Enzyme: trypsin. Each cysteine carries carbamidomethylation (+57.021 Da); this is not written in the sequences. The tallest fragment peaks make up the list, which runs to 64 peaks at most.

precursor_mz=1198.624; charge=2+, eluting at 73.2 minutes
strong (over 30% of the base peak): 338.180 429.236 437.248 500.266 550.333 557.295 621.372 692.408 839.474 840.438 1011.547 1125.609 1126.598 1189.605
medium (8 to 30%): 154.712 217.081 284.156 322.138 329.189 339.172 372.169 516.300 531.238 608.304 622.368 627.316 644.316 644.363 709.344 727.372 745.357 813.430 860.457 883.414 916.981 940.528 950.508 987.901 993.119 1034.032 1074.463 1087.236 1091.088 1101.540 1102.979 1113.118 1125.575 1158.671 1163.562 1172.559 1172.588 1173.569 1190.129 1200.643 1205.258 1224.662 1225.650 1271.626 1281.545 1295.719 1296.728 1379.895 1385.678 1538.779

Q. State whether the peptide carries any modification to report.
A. No.

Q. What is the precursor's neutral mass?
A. The expression (m/z − 1.00728) × 2 evaluates to 2395.233 Da.

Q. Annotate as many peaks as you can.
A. 338.18 y2; 437.25 y3; 550.33 y4; 621.37 y5; 692.41 y6; 839.47 y7; 940.53 y8; 1011.55 y9; 1125.61 y10; 1224.66 y11; 1295.72 y12; 1538.78 y14; 1034.03 y20++; 217.08 b2; 429.24 b4; 500.27 b5; 557.30 b6; 644.32 b7; 1101.54 b11; 1172.59 b12; 1271.63 b13; 1385.68 b14; 727.37 b8-H2O; 840.44 b9-H2O; 1189.61 precursor-H2O++; 1190.13 precursor-NH3++; 1296.73 y12 13C

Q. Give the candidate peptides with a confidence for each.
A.
1) TDIVAGSTIDQAVNATFAALVYR: 0.99

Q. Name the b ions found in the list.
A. b2, b4, b5, b6, b7, b11, b12, b13 and b14.

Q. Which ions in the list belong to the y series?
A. y2, y3, y4, y5, y6, y7, y8, y9, y10, y11, y12, y14 and y20.